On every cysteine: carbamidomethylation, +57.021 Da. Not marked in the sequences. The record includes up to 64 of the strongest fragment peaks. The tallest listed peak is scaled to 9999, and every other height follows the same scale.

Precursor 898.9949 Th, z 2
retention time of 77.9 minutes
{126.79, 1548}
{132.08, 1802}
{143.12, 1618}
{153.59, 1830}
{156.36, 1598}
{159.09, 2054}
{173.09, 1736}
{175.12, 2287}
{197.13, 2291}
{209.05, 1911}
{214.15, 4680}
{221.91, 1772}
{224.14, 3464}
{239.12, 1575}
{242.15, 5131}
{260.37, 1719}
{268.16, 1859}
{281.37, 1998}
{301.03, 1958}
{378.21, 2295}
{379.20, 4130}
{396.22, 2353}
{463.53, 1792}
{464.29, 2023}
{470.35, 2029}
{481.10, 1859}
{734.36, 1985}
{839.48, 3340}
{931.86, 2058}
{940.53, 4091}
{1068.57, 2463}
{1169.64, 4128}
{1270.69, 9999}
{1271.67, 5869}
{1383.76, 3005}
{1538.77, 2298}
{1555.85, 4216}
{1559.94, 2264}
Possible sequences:
#1 QLATITTQTGAFIIYR (prob. 99%)
Modified residues: none; Formula: C82H133N21O24; Precursor error: -4.4 ppm; Intensity explained: 48%; Protein match: Putative Heavy metal efflux pump, CzcA family, Acriflavine resistance protein B (NITMOv2_2410, A0A0K2GCY9); Position in protein: 787-802; Taxon: Nitrospira moscoviensis; Precursor neutral mass: 1795.975 Da
Peak assignments:
{126.79, 1548} ?
{132.08, 1802} ?
{143.12, 1618} ?
{153.59, 1830} ?
{156.36, 1598} ?
{159.09, 2054} ?
{173.09, 1736} int(AT)
{175.12, 2287} y1
{197.13, 2291} ?
{209.05, 1911} ?
{214.15, 4680} a2
{221.91, 1772} ?
{224.14, 3464} b2-18
{239.12, 1575} ?
{242.15, 5131} b2
{260.37, 1719} ?
{268.16, 1859} ?
{281.37, 1998} ?
{301.03, 1958} ?
{378.21, 2295} ?
{379.20, 4130} ?
{396.22, 2353} b4-18
{463.53, 1792} ?
{464.29, 2023} ?
{470.35, 2029} ?
{481.10, 1859} ?
{734.36, 1985} ?
{839.48, 3340} y7
{931.86, 2058} ?
{940.53, 4091} y8
{1068.57, 2463} y9
{1169.64, 4128} y10
{1270.69, 9999} y11
{1271.67, 5869} ?
{1383.76, 3005} y12
{1538.77, 2298} ?
{1555.85, 4216} y14
{1559.94, 2264} ?

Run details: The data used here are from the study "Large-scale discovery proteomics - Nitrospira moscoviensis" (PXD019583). The sample under study is from Nitrospira moscoviensis. Sample details: run type: fraction series; strain: M-1; genome: NZ_CP011801.1; material: cells; medium: NOB mineral salts medium with nitrite; setting: membrane bioreactor, steady state; extract: soluble protein fraction, high pH reversed-phase fractionated; fraction: high pH fraction 8. Protease: trypsin. The experiment used Q Exactive as its mass spectrometer.